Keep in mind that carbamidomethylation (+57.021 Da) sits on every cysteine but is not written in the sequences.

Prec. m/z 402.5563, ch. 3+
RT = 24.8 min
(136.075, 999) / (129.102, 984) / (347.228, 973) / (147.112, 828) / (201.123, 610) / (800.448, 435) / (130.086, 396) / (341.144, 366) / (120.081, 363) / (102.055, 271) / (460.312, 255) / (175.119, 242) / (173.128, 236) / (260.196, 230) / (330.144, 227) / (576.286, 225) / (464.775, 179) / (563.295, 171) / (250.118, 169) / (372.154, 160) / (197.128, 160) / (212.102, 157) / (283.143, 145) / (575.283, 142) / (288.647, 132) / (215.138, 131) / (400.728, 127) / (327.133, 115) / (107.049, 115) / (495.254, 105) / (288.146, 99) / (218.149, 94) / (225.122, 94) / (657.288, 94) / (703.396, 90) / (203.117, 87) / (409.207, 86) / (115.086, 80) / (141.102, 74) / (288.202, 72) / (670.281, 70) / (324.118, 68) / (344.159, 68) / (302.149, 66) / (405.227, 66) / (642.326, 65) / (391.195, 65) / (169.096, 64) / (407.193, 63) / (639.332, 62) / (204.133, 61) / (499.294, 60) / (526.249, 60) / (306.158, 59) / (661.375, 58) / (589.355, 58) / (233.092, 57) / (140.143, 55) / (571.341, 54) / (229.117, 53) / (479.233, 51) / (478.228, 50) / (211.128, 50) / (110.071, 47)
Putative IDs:
* NYKPNEISLK (0.99)
Mods: none | Formula: C54H88N14O17 | Theoretical neutral mass: 1204.6452 Da | Precursor mass error: +1.6 ppm | Explained intensity: 62% | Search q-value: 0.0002 | Protein: Heat shock protein beta-6-like (LOC116303826, A0A6P8IQR8)
Peak identities:
102.055,immonium E
129.102,y(1)-H2O
130.086,y(1)-NH3
136.075,immonium Y
147.112,y(1)
173.128,int(IS-CO)
201.123,int(IS)
212.102,int(PN)
250.118,a(2)
260.196,y(2)
341.144,int(PNE)
347.228,y(3)
400.728,y(7)++
460.312,y(4)
464.775,y(8)++
571.341,y(5)-H2O
589.355,y(5)
703.396,y(6)
800.448,y(7)

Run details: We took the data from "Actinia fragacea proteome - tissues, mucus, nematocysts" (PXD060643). The sample is from Actinia fragacea. Experimental condition: material: nematocysts; extract: SDT buffer protein extract, trypsin digest. Digested with trypsin. Instrument | Q Exactive HF.